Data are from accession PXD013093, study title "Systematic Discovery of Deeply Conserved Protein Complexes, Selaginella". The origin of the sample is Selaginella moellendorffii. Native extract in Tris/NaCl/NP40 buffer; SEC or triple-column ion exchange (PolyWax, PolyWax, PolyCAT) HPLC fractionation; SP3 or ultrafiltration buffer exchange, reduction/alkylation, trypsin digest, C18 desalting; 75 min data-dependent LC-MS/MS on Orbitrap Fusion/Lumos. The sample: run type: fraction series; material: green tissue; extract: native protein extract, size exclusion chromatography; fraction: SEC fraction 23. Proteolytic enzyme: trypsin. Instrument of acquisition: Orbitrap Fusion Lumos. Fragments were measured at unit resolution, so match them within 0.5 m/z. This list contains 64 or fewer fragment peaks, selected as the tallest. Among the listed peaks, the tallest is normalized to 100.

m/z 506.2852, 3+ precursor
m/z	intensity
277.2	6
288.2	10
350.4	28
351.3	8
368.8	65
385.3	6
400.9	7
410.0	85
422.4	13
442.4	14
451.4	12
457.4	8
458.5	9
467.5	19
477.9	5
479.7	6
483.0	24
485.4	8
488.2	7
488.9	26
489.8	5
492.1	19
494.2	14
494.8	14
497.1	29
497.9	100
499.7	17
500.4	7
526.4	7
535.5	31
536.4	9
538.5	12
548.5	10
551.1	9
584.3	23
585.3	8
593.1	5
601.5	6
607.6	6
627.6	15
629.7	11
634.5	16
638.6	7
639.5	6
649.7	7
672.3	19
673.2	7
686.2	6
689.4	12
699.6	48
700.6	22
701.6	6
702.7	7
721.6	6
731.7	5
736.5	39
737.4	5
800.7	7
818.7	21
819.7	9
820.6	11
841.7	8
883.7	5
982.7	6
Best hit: IKNEVDPSVIAGFK, firm, 99%
Mods: none | Monoisotopic mass: 1515.8297 Da | Mass error: +2.7 ppm | Cleavages seen: 11 of 13 | Observed mass: 1515.834 Da | Stretches of unproven order: N3-E4, G12-F13
Peak annotations: 410.0 y(8)^2 | 699.6 b(6) | 535.5 y(5) | 350.4 b(6)^2 | 483.0 b(9)-H2O^2 | 584.3 b(11)^2 | 700.6 b(6) M+1 | 818.7 y(8) | 467.5 y(9)^2 | 492.1 b(9)^2 | 634.5 y(6) | 442.4 b(8)^2 | 422.4 y(4) | 548.5 b(10)^2 | 458.5 y(9)-H2O^2 | 819.7 y(8) M+1 | 536.4 y(5) M+1 | 351.3 y(3) | 485.4 b(4) | 457.4 a(4) | 702.7 y(13)^2 | 638.6 y(12)^2 | 721.6 y(7) | 982.7 b(9) | 686.2 b(13)^2 | 883.7 b(8)